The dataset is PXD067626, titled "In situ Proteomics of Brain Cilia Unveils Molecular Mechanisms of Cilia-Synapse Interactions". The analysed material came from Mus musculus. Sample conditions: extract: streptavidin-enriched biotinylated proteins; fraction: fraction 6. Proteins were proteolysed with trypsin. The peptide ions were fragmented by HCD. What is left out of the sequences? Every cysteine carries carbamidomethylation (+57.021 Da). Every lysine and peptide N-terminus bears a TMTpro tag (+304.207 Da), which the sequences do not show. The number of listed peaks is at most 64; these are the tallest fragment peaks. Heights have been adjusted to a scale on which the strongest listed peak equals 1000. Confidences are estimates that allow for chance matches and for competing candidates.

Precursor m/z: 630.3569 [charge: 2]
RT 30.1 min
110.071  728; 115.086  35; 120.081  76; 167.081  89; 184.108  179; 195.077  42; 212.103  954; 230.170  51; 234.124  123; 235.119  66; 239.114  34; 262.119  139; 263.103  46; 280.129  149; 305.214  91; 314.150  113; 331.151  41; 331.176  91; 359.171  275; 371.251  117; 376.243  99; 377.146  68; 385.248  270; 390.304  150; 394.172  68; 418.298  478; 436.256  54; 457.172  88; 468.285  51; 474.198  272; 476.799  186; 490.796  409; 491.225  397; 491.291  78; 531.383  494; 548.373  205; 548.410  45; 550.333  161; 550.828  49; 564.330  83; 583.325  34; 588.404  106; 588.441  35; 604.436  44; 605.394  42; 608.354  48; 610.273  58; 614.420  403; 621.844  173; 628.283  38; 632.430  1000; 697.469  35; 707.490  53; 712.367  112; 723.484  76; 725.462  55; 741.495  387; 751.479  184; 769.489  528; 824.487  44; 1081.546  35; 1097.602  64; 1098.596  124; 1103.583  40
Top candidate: IITHPNFN
Conf.: secure, 99%
Modified residues: only the fixed ones
Formula: C52[13C]7H91N13[15N]2O15
Calculated mass: 1258.6995 Da
Mass error: -0.2 ppm
Matched intensity: 76%
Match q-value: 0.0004
Organism: Sus scrofa
Precursor neutral mass: 1258.699 Da
Order not shown by the fragments: none
Peak labels:
- 110.071: immonium H
- 120.081: immonium F
- 184.108: PN-CO internal
- 212.103: PN internal
- 235.119: HP internal
- 239.114: TH internal
- 262.119: y2-H2O
- 263.103: y2-NH3
- 280.129: y2
- 305.214: whole tag
- 359.171: PNF internal
- 376.243: b4-H2O++
- 377.146: y3-NH3
- 385.248: b4++
- 390.304: a1
- 394.172: y3
- 418.298: b1
- 474.198: y4-NH3
- 490.796: b6++
- 491.225: y4
- 531.383: b2
- 564.330: b7++
- 604.436: a3
- 614.420: b3-H2O
- 621.844: precursor-NH3++
- 628.283: y5
- 632.430: b3
- 741.495: a4
- 751.479: b4-H2O
- 769.489: b4